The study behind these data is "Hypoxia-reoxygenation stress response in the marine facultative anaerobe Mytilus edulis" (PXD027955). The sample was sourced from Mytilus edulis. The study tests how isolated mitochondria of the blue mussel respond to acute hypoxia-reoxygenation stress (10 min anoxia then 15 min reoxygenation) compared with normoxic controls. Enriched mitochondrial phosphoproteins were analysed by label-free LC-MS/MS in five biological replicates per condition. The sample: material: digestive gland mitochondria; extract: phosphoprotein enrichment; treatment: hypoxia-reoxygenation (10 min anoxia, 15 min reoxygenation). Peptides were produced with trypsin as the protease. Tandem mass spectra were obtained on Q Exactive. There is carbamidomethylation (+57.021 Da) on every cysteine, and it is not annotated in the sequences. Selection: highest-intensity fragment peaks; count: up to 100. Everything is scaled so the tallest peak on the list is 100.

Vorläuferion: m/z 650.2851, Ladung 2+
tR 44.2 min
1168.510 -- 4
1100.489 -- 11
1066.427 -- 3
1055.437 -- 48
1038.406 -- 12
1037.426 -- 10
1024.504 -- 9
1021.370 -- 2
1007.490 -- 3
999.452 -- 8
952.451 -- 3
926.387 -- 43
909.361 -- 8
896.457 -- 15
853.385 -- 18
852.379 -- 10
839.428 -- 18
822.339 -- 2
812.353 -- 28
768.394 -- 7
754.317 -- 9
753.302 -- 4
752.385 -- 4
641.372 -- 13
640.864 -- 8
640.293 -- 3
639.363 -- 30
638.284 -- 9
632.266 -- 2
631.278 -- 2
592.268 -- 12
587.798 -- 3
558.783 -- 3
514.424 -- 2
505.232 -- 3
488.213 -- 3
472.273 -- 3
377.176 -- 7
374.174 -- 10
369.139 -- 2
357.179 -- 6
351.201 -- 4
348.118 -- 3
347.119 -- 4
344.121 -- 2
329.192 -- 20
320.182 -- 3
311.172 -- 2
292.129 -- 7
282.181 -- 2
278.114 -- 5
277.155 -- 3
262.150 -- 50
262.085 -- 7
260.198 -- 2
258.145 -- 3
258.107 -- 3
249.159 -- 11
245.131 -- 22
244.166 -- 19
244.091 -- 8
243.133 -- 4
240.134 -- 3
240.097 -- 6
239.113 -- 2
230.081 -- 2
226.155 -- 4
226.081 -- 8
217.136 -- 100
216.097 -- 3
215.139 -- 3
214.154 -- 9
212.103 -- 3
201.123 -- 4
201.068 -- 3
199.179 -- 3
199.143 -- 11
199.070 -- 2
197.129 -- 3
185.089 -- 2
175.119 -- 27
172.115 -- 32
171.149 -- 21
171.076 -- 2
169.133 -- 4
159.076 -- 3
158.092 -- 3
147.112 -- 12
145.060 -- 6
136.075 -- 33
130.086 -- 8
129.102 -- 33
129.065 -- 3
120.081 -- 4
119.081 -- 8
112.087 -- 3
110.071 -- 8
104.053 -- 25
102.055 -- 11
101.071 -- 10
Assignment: MLEYNGSQDSR (prob. 95%)
Explained intensity: 47%
Cleavages seen: 8 of 10
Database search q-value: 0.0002
Protein: SLC25A33_36 (MEDL_47110, A0A8S3TXB3)
Position in protein: 225-235
Taxon: Mytilus edulis
Observed mass: 1298.556 Da
Residues whose order the peaks leave open: Y4-G6
Ion assignments:
imm(Q) 101.071
imm(E) 102.055
imm(M) 104.053
imm(R-NH3) 112.087
imm(Y) 136.075
internal GS 145.060
y1-NH3 158.092
y1 175.119
internal LE-CO 215.139
internal SQ 216.097
a2 217.136
internal LE 243.133
internal QD 244.091
b2 245.131
y2 262.150
internal YN 278.114
b3 374.174
y3 377.176
y4-NH3 488.213
y4 505.232
y5 592.268
y6-H2O 631.278
y6-NH3 632.266
y8-NH3 909.361
y8 926.387
y9-H2O 1037.426
b9 1038.406
y9 1055.437
y10 1168.510